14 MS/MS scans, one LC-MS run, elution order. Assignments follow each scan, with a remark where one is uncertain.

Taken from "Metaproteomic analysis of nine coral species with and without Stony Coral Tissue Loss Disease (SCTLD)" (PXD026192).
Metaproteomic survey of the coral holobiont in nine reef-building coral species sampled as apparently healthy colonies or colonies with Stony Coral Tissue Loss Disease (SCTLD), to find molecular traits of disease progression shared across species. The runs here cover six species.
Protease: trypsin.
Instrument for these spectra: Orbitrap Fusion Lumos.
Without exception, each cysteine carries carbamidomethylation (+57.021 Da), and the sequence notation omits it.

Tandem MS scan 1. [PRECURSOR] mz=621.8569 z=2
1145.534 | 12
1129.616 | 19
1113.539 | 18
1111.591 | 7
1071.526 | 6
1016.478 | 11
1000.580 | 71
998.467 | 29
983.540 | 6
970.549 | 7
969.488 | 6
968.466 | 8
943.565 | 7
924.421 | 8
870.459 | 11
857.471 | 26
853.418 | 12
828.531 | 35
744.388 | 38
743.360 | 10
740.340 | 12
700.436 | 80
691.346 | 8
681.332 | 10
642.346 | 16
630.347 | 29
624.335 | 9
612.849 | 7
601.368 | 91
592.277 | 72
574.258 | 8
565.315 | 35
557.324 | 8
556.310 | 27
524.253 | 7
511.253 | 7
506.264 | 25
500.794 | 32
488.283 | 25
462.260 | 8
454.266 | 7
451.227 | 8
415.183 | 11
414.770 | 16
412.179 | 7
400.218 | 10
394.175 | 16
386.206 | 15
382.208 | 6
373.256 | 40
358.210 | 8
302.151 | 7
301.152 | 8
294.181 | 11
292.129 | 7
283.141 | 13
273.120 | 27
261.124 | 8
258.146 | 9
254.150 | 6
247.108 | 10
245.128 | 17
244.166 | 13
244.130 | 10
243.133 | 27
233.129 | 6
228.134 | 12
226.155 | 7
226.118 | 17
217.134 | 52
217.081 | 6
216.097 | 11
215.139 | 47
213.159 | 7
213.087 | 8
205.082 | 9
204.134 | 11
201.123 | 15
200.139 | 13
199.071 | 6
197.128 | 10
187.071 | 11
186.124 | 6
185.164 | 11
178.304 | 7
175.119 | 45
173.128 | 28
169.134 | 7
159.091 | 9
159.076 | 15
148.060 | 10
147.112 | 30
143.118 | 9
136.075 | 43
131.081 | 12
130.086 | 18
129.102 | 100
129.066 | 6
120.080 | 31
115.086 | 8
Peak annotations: no ion series assigned
Proposed sequence: no confident match
Precursor neutral mass: 1241.699 Da

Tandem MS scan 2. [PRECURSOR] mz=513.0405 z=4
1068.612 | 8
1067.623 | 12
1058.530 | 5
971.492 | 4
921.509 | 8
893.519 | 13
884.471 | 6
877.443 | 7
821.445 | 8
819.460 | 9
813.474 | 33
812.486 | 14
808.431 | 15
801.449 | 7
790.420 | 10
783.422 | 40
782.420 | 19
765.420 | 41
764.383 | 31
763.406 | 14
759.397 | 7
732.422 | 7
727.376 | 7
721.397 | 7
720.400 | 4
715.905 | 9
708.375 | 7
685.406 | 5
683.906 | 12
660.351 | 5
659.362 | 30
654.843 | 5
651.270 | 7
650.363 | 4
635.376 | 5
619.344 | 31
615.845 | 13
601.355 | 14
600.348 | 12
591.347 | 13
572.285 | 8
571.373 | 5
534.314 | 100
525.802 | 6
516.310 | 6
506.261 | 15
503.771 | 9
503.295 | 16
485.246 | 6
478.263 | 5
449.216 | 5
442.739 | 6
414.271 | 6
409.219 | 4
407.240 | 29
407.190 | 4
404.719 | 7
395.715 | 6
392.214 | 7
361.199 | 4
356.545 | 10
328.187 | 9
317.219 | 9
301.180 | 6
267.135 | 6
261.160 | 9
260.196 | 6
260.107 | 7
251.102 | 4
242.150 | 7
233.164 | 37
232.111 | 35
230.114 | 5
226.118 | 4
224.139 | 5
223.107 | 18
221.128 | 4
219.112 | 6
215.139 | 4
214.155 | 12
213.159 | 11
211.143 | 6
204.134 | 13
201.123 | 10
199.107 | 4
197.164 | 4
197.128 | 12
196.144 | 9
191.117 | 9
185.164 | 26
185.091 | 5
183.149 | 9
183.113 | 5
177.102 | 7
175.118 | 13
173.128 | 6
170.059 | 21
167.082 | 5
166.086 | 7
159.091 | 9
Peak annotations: no ion series assigned
Proposed sequence: no confident match
Precursor neutral mass: 2048.133 Da

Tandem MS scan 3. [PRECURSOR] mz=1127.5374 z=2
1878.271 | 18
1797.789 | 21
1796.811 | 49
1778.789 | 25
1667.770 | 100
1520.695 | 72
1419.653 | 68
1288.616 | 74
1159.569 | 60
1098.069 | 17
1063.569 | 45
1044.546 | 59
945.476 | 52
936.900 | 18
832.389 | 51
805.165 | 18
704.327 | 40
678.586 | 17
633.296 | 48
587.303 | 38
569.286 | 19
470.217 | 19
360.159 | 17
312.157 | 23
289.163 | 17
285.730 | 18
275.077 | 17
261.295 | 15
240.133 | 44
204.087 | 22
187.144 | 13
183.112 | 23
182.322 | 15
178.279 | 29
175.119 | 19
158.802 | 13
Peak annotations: y1 at 175.119, y2 at 289.163, y5 at 633.296, y6 at 704.327, y7 at 832.389, y8 at 945.476, y9 at 1044.546, y10 at 1159.569
Proposed sequence: VVEKEFNMDDVIQASQENR selected as M+3 (75%); VVEKEFN[+0.9840]MDDVIQASQENR selected as M+2 (15%)
The 1 Da shift has two readings: isotope or deamidation.
Precursor neutral mass: 2253.060 Da (M+3 peak)

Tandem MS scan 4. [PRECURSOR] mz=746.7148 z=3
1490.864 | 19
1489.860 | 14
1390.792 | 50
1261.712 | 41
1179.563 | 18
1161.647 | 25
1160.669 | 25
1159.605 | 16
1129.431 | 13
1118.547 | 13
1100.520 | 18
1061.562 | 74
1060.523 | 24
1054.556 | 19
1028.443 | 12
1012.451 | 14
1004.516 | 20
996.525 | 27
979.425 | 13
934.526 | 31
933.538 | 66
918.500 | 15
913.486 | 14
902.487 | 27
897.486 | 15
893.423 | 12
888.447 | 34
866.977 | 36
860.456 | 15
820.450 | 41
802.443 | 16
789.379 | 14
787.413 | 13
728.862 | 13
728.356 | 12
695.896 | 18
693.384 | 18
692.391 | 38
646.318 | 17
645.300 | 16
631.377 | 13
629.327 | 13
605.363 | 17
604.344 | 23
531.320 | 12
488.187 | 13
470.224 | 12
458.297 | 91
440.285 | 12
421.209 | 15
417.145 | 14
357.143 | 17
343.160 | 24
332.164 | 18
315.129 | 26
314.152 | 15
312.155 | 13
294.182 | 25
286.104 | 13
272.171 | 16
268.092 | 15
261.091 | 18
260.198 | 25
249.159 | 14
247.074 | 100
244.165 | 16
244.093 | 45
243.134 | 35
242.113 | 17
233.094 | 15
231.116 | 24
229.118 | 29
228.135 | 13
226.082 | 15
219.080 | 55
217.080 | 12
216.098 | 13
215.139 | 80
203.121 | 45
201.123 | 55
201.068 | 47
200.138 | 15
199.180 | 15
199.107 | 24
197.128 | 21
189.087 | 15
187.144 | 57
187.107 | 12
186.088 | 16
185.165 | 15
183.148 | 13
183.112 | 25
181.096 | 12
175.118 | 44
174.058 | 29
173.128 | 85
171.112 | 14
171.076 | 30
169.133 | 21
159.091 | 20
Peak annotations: a2 at 219.080, b2 at 247.074, y2 at 260.198, y5-H2O^2 at 294.182, internal ANE at 315.129, internal NEV at 343.160, b4-H2O at 417.145, y4-H2O at 440.285, y4 at 458.297, b5-H2O at 488.187, y9^2 at 531.320, y5 at 605.363, y6 at 692.391, y12^2 at 695.896, y7-H2O at 802.443, y7 at 820.450, y15^2 at 866.977, y16^2 at 902.487, y8 at 933.538, y18^2 at 996.525, y12 at 1390.792, y13 at 1489.860, y13 isotope at 1490.864
Proposed sequence: MDSTANEVE[+14.0157]SVKIQSFPTLK (45%); MDSTANEVESVK[+14.0157]IQSFPTLK (35%)
Too few site-determining ions to place the modification firmly.
Precursor neutral mass: 2237.123 Da

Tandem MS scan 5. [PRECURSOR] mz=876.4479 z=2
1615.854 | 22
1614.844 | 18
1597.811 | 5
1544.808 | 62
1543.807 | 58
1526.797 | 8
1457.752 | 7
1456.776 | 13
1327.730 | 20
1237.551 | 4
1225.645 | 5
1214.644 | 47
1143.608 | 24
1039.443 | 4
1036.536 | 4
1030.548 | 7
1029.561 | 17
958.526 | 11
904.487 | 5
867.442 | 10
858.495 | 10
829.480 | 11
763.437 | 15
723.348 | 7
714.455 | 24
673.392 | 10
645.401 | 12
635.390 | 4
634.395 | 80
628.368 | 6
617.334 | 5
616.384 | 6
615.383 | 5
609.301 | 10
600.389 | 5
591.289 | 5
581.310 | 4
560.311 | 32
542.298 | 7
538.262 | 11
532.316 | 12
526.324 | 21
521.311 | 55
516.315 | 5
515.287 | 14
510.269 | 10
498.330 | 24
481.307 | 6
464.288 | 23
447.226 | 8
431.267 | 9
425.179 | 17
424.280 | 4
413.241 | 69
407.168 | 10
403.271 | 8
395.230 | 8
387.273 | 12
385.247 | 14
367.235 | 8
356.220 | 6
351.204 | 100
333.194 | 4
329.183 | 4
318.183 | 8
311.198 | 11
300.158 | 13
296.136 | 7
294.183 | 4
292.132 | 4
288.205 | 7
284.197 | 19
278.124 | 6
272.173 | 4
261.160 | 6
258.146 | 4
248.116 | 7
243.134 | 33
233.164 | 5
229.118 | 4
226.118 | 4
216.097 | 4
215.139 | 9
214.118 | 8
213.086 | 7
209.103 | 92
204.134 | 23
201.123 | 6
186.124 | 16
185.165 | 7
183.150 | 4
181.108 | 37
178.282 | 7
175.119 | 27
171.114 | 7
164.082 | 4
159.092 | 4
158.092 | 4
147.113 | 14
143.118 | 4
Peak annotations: no ion series assigned
Proposed sequence: no reliable match
Precursor neutral mass: 1750.881 Da

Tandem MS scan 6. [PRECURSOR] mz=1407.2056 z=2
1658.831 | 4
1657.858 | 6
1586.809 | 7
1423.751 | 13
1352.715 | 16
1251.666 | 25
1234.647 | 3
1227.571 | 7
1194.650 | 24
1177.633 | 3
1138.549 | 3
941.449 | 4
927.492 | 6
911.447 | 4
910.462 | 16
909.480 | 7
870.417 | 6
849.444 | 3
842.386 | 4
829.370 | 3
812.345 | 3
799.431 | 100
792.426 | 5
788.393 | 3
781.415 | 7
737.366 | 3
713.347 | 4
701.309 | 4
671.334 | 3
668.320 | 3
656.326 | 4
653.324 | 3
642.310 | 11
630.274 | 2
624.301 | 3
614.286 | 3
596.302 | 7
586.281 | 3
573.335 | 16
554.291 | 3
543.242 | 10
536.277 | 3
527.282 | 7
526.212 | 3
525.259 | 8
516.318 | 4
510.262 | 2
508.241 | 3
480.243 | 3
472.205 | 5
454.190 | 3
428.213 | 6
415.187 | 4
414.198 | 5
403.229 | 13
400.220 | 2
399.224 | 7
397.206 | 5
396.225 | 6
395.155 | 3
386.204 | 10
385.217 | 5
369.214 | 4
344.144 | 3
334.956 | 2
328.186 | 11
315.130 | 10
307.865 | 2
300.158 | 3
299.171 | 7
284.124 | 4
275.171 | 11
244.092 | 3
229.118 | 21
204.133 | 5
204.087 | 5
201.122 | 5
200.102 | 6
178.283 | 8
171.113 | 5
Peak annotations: no ion series assigned
Proposed sequence: unknown
Precursor neutral mass: 2812.397 Da

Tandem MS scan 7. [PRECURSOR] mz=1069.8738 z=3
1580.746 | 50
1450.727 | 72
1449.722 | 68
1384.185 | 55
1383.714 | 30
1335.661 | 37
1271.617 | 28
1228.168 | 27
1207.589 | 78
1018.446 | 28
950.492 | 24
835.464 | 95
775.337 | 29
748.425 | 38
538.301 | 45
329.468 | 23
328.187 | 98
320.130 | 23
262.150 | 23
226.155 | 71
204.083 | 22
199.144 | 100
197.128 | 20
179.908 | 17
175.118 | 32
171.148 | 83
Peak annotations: no ion series assigned
Proposed sequence: no reliable match
Precursor neutral mass: 3206.600 Da

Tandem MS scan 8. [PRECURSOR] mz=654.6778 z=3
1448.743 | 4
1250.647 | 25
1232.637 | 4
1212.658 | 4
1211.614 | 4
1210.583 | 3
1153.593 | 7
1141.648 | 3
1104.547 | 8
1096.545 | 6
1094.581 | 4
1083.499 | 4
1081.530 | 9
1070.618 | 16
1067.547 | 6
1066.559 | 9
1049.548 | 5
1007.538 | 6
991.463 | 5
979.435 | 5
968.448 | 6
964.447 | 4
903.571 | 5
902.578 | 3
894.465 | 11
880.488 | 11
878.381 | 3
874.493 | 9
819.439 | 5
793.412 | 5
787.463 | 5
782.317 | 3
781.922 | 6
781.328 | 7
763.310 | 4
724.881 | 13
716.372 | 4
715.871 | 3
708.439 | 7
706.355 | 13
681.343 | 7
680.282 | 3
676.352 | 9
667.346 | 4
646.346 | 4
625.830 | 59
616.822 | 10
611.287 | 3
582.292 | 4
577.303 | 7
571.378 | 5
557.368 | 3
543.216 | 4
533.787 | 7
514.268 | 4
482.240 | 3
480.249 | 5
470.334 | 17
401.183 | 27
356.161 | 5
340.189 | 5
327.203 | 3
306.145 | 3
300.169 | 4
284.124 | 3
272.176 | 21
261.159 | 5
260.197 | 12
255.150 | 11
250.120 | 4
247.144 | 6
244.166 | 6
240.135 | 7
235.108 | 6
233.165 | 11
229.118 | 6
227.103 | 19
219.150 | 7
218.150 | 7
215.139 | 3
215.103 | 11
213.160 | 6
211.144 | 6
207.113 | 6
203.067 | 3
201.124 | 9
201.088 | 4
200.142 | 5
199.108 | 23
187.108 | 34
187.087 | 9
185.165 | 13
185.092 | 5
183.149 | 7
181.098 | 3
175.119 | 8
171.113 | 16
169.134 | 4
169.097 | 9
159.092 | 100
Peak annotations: immonium W at 159.092, internal PT-CO at 171.113, internal PT-H2O at 181.098, internal LP-CO at 183.149, internal PS at 185.092, a2 at 187.108, internal PT at 199.108, internal LP at 211.144, b2 at 215.103, y2 at 260.197, internal WL-CO at 272.176, internal WL at 300.169, b3 at 401.183, y4 at 470.334, b4 at 514.268, y9^2 at 533.787, internal PSWGN[+0.9840] at 543.216, y5 at 571.378, y10^2 at 577.303, y11-H2O^2 at 616.822, y11^2 at 625.830, y12-H2O^2 at 667.346, y12^2 at 676.352, internal PSWGN[+0.9840]H at 680.282, y6 at 708.439, y13-H2O^2 at 715.871, y13-NH3^2 at 716.372, y13^2 at 724.881, y8 at 880.488, y9-NH3 at 1049.548, y9 at 1066.559, y10 at 1153.593, y11-H2O at 1232.637, y11 at 1250.647, y13 at 1448.743
Proposed sequence: DVWLPTPSWGN[+0.9840]HTPILK (95%)
Explained intensity: 55%
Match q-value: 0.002
Precursor neutral mass: 1961.012 Da

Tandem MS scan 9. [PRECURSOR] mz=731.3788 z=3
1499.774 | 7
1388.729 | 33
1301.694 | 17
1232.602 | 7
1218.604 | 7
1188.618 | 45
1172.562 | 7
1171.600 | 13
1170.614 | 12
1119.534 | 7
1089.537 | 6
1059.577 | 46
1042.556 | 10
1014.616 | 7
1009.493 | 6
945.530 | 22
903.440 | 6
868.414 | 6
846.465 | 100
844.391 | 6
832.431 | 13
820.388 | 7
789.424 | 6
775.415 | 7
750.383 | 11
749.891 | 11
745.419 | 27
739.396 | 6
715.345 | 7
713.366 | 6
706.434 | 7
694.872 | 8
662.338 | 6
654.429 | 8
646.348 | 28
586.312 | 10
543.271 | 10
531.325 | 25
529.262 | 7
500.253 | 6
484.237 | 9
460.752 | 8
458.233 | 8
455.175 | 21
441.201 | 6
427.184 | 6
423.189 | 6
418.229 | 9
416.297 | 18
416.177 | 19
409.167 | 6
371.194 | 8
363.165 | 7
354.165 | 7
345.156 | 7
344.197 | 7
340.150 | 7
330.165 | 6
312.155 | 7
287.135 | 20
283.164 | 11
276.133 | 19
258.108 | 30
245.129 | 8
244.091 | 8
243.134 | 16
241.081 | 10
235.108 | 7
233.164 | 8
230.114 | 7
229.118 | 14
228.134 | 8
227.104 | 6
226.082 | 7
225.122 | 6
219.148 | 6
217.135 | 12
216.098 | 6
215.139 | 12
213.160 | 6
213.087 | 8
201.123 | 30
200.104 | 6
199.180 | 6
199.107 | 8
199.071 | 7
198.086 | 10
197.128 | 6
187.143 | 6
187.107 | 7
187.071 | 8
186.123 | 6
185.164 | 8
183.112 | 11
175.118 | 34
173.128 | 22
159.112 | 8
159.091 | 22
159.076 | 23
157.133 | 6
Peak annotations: no ion series assigned
Proposed sequence: no reliable match
Precursor neutral mass: 2191.115 Da

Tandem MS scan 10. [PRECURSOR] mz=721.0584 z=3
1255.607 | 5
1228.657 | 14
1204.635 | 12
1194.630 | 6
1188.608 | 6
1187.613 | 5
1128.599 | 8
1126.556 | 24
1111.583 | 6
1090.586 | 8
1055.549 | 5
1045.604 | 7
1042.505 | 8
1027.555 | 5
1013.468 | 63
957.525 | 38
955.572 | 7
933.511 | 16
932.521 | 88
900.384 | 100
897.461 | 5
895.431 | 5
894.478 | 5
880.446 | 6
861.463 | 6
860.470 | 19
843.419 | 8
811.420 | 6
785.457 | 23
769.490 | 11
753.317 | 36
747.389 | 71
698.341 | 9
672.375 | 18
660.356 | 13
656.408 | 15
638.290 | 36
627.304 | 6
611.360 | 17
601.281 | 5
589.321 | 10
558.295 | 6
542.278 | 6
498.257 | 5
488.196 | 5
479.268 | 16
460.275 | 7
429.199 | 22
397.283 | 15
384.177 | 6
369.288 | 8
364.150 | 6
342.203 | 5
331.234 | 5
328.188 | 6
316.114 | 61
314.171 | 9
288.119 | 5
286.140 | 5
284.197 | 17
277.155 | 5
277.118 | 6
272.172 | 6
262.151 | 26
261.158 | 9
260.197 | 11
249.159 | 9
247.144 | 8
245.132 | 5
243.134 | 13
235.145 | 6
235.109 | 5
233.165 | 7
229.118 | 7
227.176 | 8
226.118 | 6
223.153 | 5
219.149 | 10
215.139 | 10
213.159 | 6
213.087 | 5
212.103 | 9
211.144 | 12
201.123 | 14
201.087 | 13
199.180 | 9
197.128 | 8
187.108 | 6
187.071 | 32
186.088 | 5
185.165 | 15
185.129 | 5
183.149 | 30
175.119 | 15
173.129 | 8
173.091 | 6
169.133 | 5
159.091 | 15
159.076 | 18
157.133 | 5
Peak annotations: no ion series assigned
Proposed sequence: unknown
Precursor neutral mass: 2160.153 Da

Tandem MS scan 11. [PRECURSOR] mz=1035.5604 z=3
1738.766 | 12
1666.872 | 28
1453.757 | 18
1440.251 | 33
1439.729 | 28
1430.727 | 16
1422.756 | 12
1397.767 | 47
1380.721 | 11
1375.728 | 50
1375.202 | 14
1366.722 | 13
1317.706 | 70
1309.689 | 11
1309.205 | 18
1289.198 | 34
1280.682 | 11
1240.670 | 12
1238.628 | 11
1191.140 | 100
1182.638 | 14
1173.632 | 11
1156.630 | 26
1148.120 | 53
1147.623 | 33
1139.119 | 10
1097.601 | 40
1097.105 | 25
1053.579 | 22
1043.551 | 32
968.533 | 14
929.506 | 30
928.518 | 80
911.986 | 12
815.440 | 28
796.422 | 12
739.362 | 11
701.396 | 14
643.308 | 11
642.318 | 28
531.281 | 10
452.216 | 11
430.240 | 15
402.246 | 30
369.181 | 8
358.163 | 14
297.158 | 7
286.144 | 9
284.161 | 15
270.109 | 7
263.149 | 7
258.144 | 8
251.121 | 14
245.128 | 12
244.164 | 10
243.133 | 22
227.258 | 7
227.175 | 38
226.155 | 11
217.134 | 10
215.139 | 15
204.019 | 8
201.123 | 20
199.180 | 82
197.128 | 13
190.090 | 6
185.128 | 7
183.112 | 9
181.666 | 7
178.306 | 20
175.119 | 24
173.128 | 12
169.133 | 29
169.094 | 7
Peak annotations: internal PV-CO at 169.133, y1 at 175.119, internal PV at 197.128, a2 at 199.180, internal LE-CO at 215.139, b2 at 227.175, internal LE at 243.133, internal SGI at 258.144, internal DGP at 270.109, internal PVS at 284.161, internal LED at 358.163, y5 at 531.281, y7 at 701.396, y8 at 815.440, y17^2 at 911.986, y9 at 928.518, y18^2 at 968.533, y10 at 1043.551, y20^2 at 1053.579, y21^2 at 1097.105, y21^2 isotope at 1097.601, y22-NH3^2 at 1139.119, y22^2 at 1147.623, y22^2 isotope at 1148.120, y11 at 1156.630, y23-NH3^2 at 1182.638, y23^2 at 1191.140, y24^2 at 1240.670, y25-NH3^2 at 1280.682, y25^2 at 1289.198, y26-NH3^2 at 1309.205, y26^2 at 1317.706, y27-NH3^2 at 1366.722, y27^2 at 1375.202, y13-NH3 at 1380.721, y13 at 1397.767, y28-H2O^2 at 1430.727, y28^2 at 1439.729, y16 at 1666.872
Proposed sequence: ILEDGPVSTSGILRPGDQILDINGIE[+14.0157]VGGR (60%); ILEDGPVSTSGILRPGDQILDINGIEVGGR[+14.0157] (15%)
Too few site-determining ions to place the modification firmly.
Precursor neutral mass: 3103.659 Da

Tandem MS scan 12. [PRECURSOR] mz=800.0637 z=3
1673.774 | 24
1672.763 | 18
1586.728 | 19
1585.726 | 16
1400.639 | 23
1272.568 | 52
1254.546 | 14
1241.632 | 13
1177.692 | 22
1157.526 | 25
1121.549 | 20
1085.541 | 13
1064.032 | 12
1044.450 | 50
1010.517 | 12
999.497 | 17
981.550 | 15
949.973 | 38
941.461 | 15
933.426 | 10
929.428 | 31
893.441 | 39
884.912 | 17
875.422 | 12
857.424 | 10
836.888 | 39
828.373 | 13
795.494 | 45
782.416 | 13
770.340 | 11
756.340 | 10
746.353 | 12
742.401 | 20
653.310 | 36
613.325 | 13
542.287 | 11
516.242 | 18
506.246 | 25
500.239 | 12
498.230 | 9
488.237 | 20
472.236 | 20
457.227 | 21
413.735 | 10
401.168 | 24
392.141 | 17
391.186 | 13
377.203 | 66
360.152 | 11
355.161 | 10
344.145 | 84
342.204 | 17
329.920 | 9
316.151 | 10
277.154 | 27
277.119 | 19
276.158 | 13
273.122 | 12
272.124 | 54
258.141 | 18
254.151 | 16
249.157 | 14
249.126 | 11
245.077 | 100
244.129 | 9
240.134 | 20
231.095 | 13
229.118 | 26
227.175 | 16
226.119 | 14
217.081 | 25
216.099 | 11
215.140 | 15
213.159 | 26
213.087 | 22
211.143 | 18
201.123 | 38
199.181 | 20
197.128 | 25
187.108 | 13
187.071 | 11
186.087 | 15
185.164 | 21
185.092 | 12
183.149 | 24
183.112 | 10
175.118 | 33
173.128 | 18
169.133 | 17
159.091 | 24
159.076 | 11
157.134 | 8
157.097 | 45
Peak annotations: no ion series assigned
Proposed sequence: no peptide assigned
Precursor neutral mass: 2397.169 Da

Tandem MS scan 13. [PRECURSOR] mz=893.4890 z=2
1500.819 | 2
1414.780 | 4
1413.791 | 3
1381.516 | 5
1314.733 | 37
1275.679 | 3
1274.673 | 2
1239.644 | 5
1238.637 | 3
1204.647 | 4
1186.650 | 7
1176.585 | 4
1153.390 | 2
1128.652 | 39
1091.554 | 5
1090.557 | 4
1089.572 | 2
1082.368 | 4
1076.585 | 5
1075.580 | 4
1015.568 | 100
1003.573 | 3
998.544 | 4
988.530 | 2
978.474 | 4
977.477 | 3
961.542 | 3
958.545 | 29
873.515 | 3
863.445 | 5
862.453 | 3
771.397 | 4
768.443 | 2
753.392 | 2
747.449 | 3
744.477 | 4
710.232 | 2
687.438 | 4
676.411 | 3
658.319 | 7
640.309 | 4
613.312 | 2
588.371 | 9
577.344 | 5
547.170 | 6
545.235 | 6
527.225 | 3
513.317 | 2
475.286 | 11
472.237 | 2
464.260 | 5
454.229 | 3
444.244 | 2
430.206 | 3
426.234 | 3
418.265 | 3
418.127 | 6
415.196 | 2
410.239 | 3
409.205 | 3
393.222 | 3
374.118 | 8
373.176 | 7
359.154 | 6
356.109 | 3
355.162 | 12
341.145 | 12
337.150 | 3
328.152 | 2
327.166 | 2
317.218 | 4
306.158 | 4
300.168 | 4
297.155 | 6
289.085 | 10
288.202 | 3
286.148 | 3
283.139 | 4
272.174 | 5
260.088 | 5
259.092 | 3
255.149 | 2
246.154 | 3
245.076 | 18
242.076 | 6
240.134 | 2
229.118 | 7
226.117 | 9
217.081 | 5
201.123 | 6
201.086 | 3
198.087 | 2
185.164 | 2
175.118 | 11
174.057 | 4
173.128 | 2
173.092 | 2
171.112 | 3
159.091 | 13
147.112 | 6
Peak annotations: no ion series assigned
Proposed sequence: unidentified
Precursor neutral mass: 1784.963 Da

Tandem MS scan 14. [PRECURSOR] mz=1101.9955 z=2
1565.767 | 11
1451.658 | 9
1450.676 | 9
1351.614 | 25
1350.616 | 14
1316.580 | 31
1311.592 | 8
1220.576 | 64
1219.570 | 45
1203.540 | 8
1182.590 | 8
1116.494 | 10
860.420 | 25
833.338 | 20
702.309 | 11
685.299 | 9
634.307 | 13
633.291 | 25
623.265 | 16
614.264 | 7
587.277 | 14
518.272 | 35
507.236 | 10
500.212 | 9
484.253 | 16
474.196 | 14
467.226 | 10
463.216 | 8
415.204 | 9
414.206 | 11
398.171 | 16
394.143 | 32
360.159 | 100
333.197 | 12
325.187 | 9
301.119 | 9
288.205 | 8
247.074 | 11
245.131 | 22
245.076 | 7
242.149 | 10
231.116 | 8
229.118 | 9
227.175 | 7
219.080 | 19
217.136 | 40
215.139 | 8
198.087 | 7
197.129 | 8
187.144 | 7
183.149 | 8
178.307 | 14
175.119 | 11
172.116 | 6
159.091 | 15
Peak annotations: immonium W at 159.091, a2 at 217.136, b2 at 245.131, y2 at 333.197, b3 at 360.159, internal DMF at 394.143, internal PFDN at 474.196, y5 at 518.272, internal PFDNI at 587.277, y6 at 633.291, internal PFDNID at 702.309, y8 at 860.420, y11 at 1219.570, y11 isotope at 1220.576, y12 at 1350.616, y12 isotope at 1351.614
Proposed sequence: MLDMFDVMPFDNIDGGAWK selected as M+1 (90%)
Explained intensity: 54%
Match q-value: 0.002
Precursor neutral mass: 2201.976 Da (M+1 peak)